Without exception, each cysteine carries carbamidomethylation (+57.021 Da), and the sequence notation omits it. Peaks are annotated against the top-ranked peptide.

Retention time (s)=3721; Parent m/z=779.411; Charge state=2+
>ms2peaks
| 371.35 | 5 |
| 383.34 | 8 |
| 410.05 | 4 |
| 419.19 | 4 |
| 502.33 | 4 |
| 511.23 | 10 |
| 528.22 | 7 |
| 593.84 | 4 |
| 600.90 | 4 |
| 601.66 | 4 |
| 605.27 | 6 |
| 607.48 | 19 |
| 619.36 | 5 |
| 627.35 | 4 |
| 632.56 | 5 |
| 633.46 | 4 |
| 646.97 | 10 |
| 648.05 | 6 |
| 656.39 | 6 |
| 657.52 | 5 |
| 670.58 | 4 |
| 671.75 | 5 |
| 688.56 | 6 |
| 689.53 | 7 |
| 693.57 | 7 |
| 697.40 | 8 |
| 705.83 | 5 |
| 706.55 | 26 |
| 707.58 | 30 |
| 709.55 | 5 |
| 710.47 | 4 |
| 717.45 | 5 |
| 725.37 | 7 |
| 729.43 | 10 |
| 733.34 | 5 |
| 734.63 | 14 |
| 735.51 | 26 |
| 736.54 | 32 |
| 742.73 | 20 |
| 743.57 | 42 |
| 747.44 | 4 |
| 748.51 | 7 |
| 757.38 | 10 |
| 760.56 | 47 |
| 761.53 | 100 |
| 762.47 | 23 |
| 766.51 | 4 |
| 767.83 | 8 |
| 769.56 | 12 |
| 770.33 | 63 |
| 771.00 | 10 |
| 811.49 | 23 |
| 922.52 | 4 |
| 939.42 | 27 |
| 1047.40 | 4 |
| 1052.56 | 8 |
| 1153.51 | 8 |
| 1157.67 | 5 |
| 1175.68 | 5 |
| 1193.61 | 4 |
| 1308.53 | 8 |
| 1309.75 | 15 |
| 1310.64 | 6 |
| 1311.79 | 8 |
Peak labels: {"y3": 383.34, "y4": 511.23, "b6": 619.36, "y11²⁺": 656.39, "y5": 697.40, "b7-H2O": 729.43, "b7": 747.44, "p-H2O²⁺": 770.33, "y6": 811.49, "y7-NH3": 922.52, "y7": 939.42, "b9": 1047.40, "y8": 1052.56, "y9": 1153.51, "b10-H2O": 1157.67, "b10": 1175.68, "y11": 1311.79}
Best candidate: VFSATLQNWQTTR[Label:13C(6)]
Conf.: very high
Runners-up: nothing close
Mods: a heavy SILAC label on R13
Formula: C63[13C]6H106N20O21
Intensity explained: 26%
Bond coverage: 8 of 12
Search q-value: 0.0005
Protein match: Exportin-T (Xpot, Q9CRT8)
Location: 431-443
Organism: Mus musculus
Neutral mass: 1556.807 Da

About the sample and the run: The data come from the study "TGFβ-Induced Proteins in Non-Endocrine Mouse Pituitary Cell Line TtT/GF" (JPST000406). Taxonomy: Mus musculus. Sample conditions: strain: TtT/GF; material: cultured cells; silac mix: vehicle (light) and SB431542 TGFβ receptor I inhibitor (heavy); fraction: fraction 22. The protein sample was treated with trypsin for digestion. Recorded on LTQ Orbitrap. Fragment masses are of low resolution, good to about 0.5 m/z.